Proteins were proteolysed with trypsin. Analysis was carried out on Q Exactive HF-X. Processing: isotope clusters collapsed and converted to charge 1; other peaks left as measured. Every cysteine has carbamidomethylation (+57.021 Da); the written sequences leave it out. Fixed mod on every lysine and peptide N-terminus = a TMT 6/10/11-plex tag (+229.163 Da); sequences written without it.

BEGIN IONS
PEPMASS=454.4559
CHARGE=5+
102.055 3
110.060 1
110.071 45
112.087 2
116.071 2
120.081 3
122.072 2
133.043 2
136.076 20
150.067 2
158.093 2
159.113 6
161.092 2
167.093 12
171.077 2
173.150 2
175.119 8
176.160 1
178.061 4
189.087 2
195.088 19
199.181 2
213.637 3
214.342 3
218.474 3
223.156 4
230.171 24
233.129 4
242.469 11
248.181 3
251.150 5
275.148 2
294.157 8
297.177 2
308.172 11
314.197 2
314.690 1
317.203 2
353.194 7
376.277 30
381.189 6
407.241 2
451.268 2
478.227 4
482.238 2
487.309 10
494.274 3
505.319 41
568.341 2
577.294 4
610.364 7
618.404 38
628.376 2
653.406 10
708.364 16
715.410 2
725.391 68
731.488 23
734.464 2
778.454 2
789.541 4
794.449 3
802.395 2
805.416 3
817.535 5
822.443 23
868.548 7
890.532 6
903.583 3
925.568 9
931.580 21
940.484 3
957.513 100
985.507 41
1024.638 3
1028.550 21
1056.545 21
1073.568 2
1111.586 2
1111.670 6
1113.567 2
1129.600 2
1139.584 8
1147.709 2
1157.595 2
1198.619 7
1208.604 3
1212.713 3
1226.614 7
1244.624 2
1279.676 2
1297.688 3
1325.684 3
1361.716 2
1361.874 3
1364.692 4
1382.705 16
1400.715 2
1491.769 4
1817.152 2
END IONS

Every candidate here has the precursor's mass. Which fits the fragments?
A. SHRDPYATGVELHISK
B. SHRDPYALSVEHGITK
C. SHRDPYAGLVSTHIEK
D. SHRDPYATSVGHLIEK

D, SHRDPYATSVGHLIEK. The number of matched b and y ions is 11 for A, 9 for B, 12 for C and 19 for D.

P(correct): 0.99
Fragment annotation:
imm E	102.055
imm H	110.071
imm R-NH3	112.087
imm Y	136.076
internal-TS-CO	161.092
internal-GH-CO	167.093
internal-TS-H2O	171.077
internal-TS	189.087
internal-GH	195.088
internal-HL-CO	223.156
whole tag	230.171
b4+++	242.469
internal-HL	251.150
internal-VGH	294.157
internal-GHL	308.172
b1	317.203
y1	376.277
internal-SVGH	381.189
internal-VGHL	407.241
y2-H2O	487.309
y2	505.319
b3	610.364
y3	618.404
b4-NH3	708.364
b4	725.391
y4	731.488
a5	794.449
b5-NH3	805.416
b5	822.443
y5	868.548
y6	925.568
a6	957.513
b6	985.507
y7	1024.638
a7	1028.550
b7	1056.545
y8	1111.670
a8	1129.600
b8-H2O	1139.584
b8	1157.595
y9	1212.713
b9-H2O	1226.614
b9	1244.624
b10-H2O	1325.684
b11-H2O	1382.705
b11	1400.715